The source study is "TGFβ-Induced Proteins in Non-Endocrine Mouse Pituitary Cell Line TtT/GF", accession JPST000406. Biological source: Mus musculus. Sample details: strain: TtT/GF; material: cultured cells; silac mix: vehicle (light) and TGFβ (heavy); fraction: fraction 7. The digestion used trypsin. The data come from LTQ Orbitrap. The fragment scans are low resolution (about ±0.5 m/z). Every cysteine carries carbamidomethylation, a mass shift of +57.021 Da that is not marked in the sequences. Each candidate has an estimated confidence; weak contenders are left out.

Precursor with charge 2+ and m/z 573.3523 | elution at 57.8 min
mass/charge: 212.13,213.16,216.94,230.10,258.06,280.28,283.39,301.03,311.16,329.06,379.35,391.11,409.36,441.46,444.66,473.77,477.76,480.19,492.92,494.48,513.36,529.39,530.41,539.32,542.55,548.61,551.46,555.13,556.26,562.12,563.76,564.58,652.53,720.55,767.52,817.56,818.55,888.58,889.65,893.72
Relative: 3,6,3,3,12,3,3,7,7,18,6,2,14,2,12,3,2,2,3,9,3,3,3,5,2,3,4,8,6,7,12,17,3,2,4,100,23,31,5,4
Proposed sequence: TGVAPIIDVVR[Label:13C(6)]
Reliability: almost certain, 99%
PTMs: a heavy SILAC label on R11; Chemical formula: C45[13C]6H90N14O15; Calculated mass: 1144.6911 Da; Precursor mass error: -1.0 ppm; Source protein: Large ribosomal subunit protein uL15 (Rpl27a, P14115); Protein positions: 95-105; Protein's organism: Mus musculus; Residues the ladder does not order: T1-V3, V10-R11
Assignments: 280.28 = y2; 379.35 = y3; 720.55 = y6; 817.56 = y7; 409.36 = y7++; 888.58 = y8; 444.66 = y8++; 258.06 = b3; 329.06 = b4; 539.32 = b6; 652.53 = b7; 767.52 = b8; 311.16 = b4-H2O; 230.10 = a3; 494.48 = y4 or y9++; 564.58 = parent-H2O++; 818.55 = y7 isotope; 889.65 = y8 isotope